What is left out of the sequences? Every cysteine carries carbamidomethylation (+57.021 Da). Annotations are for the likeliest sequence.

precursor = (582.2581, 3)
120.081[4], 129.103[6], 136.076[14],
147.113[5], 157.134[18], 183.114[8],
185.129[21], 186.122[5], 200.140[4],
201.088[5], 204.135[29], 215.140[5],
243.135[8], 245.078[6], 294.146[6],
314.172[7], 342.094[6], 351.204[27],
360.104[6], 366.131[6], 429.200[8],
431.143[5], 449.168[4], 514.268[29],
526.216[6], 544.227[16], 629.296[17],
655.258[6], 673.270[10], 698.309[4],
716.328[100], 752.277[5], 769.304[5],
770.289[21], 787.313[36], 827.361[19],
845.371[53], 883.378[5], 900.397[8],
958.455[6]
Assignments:
716.33 → y_6
845.37 → y_7
787.31 → b_7
514.27 → y_4
204.14 → y_2
351.20 → y_3
770.29 → b_7-NH3
185.13 → b_2
827.36 → y_7-H2O
157.13 → a_2
629.30 → y_5
544.23 → b_5
136.08 → imm(Y)
673.27 → b_6
429.20 → b_4
900.40 → b_8
243.14 → int(LE)
314.17 → b_3
958.46 → y_8
129.10 → y_1-H2O
366.13 → int(SDY)
526.22 → b_5-H2O
342.09 → int(EDD-H2O)
245.08 → int(ED)
360.10 → int(EDD)
655.26 → b_6-H2O
186.12 → y_2-H2O
431.14 → int(AEDD)
769.30 → b_7-H2O
147.11 → y_1
883.38 → b_8-NH3
201.09 → int(AE)
215.14 → int(LE-CO)
120.08 → imm(F)
First choice: IAEDDENLESDYFGK
Confidence: 99%
Modified residues: none
Precursor error: +2.8 ppm
From protein: Interleukin-18 (IL18, Q14116)
Observed mass: 1743.752 Da

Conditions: Material from Homo sapiens was analysed. Fragmentation = HCD.